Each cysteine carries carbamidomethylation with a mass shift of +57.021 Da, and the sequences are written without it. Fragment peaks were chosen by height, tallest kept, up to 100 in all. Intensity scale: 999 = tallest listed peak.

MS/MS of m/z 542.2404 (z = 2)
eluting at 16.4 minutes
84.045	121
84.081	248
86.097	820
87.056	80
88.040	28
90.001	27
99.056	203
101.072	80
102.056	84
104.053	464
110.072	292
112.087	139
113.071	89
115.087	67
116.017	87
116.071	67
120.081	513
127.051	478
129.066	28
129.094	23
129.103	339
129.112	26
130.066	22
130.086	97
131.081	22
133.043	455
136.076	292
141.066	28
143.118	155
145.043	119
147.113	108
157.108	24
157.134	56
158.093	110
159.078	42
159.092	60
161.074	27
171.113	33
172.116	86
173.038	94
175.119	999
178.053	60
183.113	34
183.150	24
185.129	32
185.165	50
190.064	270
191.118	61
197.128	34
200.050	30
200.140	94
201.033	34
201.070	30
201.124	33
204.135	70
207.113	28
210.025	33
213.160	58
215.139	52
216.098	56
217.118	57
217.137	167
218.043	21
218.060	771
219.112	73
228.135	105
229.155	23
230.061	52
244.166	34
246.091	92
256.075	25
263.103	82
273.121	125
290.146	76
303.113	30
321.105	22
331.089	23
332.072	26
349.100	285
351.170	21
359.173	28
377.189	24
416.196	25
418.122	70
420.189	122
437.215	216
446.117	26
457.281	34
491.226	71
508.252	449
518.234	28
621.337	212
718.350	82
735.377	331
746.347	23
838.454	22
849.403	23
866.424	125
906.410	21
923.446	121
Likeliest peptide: CGMNLAFDR
Confidence in the match: very high
Not ruled out: none
Modifications: only the fixed ones
Monoisotopic mass: 1082.4637 Da
Explained intensity: 62%
Backbone bonds with an ion: 8 of 8
Precursor neutral mass: 1082.466 Da
Residues the ladder does not order: none
Peak annotations: y1 175.119 | immonium L/I 86.097 | b2 218.060 | immonium F 120.081 | immonium M 104.053 | a1 133.043 | y4 508.252 | y6 735.377 | b3 349.100 | a2 190.064 | y3 437.215 | y5 621.337 | immonium R-17 112.087 | y2-17 273.121 | y7 866.424 | y3-17 420.189 | y8 923.446 | y1-17 158.093 | internal-NL 228.135 | internal-NL-28 200.140 | internal-MN 246.091 | internal-FD 263.103 | y6-17 718.350 | immonium N 87.056 | y2 290.146 | internal-AF 219.112 | y4-17 491.226 | internal-AF-28 191.118 | internal-LA-28 157.134 | internal-LA 185.129 | internal-GMN 303.113 | b2-18 200.050 | internal-MNL 359.173 | immonium D 88.040 | b4-17 446.117 | immonium R 129.112 | internal-GMNL 416.196 | y1-18 157.108 | b3-18 331.089 | a3 321.105 | y8-17 906.410

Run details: Sampled organism(s): Glycine max. The sample: strain: Williams 82; material: stem; genotype: GmIFS2-YFP transgenic; treatment: Sclerotinia sclerotiorum infection; extract: anti-GFP co-immunoprecipitation. The peptides result from digestion with trypsin. The instrument was Q Exactive.